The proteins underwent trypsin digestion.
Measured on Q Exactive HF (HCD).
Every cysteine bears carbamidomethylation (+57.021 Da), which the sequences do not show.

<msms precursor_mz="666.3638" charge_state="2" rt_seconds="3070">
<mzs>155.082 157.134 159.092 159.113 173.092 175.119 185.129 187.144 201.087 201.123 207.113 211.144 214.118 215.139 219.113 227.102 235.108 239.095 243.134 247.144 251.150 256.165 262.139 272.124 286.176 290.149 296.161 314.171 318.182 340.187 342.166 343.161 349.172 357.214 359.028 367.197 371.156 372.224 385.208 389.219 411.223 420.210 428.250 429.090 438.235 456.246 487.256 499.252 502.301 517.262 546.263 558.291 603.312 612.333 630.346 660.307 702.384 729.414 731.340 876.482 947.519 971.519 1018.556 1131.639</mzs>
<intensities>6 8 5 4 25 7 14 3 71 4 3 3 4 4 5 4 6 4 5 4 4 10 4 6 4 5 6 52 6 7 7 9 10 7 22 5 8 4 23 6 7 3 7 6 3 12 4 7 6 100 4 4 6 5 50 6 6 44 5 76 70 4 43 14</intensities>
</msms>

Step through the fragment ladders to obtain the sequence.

With a charge of 2+, the precursor at m/z 666.3638 amounts to 1330.713 Da as a neutral molecule.

From a start of water plus a proton (19.018), the y ions read from the C-terminal end:
y2 262.139: +243.121 = possibly D + K, or R + S
y3 349.172: +87.033 = S
y4 420.210: +71.038 = A
y5 517.262: +97.052 = P
y6 630.346: +113.084 = L/I
y7 729.414: +99.068 = V
y8 876.482: +147.068 = F
y9 947.519: +71.037 = A
y10 1018.556: +71.037 = A
y11 1131.639: +113.083 = L/I
MH+ - last y ion: 200.08 = possibly A + E

b-ion ladder, read starting at the N-terminus, from a single proton (1.007):
b2 201.087: +200.080 = possibly A + E
b3 314.171: +113.084 = L/I
b4 385.208: +71.037 = A
b5 456.246: +71.038 = A
b6 603.312: +147.066 = F
b7 702.384: +99.072 = V

Combined: {200.080}LAAFVLPAS{243.121}. These steps give only the mass of each gap. Any L could be I.

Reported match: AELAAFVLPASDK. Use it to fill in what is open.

200.080: AE, 200.080 by calculation
243.121: DK, 243.122 by calculation
Its calculated mass is 1330.713 Da, and the precursor gives 1330.713.

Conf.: 99%
Peak labels: 157.134 [internal-LA-CO], 173.092 [a2], 185.129 [internal-LA], 201.087 [b2], 211.144 [internal-LP], 215.139 [internal-EL-CO], 219.113 [internal-AF], 243.134 [internal-EL], 247.144 [internal-FV], 256.165 [internal-LAA], 262.139 [y2], 286.176 [a3], 290.149 [internal-AAF], 296.161 [b3-H2O], 314.171 [b3], 318.182 [internal-AFV], 349.172 [y3], 357.214 [a4], 367.197 [b4-H2O], 371.156 [internal-PASD], 385.208 [b4], 389.219 [internal-AAFV], 420.210 [y4], 428.250 [a5], 438.235 [b5-H2O], 456.246 [b5], 499.252 [y5-H2O], 517.262 [y5], 603.312 [b6], 612.333 [y6-H2O], 630.346 [y6], 702.384 [b7], 729.414 [y7], 876.482 [y8], 947.519 [y9], 1018.556 [y10], 1131.639 [y11]